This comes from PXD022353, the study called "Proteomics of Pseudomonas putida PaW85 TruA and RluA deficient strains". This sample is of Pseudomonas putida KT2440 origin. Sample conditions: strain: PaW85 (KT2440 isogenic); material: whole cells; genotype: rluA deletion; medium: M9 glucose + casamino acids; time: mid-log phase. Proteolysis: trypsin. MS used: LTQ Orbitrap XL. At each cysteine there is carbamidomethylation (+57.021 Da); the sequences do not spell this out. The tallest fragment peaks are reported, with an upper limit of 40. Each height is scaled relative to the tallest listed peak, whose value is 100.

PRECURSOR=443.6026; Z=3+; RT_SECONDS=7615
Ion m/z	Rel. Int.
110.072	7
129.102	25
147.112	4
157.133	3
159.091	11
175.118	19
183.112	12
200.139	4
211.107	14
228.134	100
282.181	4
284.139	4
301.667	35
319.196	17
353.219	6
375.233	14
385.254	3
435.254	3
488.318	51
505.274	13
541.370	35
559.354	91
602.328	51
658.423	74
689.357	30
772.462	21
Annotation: y1 +K at 147.112, y3 +AT at 319.196, y4 +W at 505.274, y5 +P at 602.328, y5(2+) at 301.667, y6 +S at 689.357, b5 at 541.370, y1-H2O at 129.102, Imm-W at 159.091
Interpretation: TKLVVVSPWATK (confidence 99%)
Chemical formula: C63H105N15O16 | Bond coverage: 6 of 11 | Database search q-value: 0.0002 | Source protein: Mannosyltransferase (PP_1780, Q88LZ6) | Position in protein: 820-831 | Neutral mass: 1327.786 Da
Likely interfering peptide: LNVALSLR (2+, m/z 443.28): y1 at 175.118, b2 at 228.134, y3 at 375.233, y4 at 488.318, y5 at 559.354, y6 at 658.423, y7 at 772.462